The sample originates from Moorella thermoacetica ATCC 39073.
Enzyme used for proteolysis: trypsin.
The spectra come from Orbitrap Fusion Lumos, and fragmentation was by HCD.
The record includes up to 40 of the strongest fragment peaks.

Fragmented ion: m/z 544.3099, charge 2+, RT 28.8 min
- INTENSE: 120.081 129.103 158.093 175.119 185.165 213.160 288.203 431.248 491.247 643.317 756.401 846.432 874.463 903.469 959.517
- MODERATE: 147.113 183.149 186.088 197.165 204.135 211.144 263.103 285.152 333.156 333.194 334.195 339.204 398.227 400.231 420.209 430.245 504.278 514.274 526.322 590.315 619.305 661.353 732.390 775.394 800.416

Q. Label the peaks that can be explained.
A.
y1 +R	175.119
y2 +I	288.203
y4 +TD	504.278
y5 +D	619.305
y6 +I	732.390
y7 +N	846.432
y8 +I	959.517
b7	800.416
y1-17	158.093
b3-17	339.204
b6-18^2	334.195

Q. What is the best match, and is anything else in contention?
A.
#1 KINIDTDIR | secure
Further peaks fit a co-eluting peptide: LVVNAVATDGK, 2+, precursor 543.81. Ions: y1 147.113, y2 204.135, b2 213.160, y4 420.209, y5 491.247, y6 590.315, y7 661.353, y8 775.394, y9 874.463